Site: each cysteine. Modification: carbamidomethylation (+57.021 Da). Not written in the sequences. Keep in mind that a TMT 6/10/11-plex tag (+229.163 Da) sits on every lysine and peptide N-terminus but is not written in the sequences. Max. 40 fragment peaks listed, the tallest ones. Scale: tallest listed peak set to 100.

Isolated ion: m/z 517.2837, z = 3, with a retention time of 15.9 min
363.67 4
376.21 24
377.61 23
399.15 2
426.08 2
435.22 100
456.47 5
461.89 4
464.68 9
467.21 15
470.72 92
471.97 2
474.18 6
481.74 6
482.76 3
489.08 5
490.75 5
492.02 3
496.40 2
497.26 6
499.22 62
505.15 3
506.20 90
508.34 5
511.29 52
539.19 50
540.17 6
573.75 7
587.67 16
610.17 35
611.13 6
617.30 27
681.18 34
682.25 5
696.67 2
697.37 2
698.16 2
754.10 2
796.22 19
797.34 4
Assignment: TGTQHDAAYK
Estimated probability: 99%
Also possible: -
Mods: only the fixed ones
Backbone bonds with an ion: 7 of 9
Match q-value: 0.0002
Neutral mass: 1548.829 Da
Interpreted peaks: 376.21 = y1; 539.19 = y2; 610.17 = y3; 681.18 = y4; 796.22 = y5; 467.21 = y6²⁺; 489.08 = b3; 617.30 = b4; 377.61 = b5²⁺; 435.22 = b6²⁺; 470.72 = b7²⁺; 506.20 = b8²⁺; 587.67 = b9²⁺; 511.29 = prec-H2O³⁺; 540.17 = y2 M+1; 611.13 = y3 M+1; 682.25 = y4 M+1; 797.34 = y5 M+1

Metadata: Sample organism: Mus musculus. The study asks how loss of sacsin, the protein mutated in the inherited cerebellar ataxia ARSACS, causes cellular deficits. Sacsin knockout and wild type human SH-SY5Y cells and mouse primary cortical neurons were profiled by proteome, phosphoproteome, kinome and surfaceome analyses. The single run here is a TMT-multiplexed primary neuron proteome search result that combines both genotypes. Proteins were proteolysed with trypsin. Fragmentation: CID. Fragment tolerance: 0.5 m/z.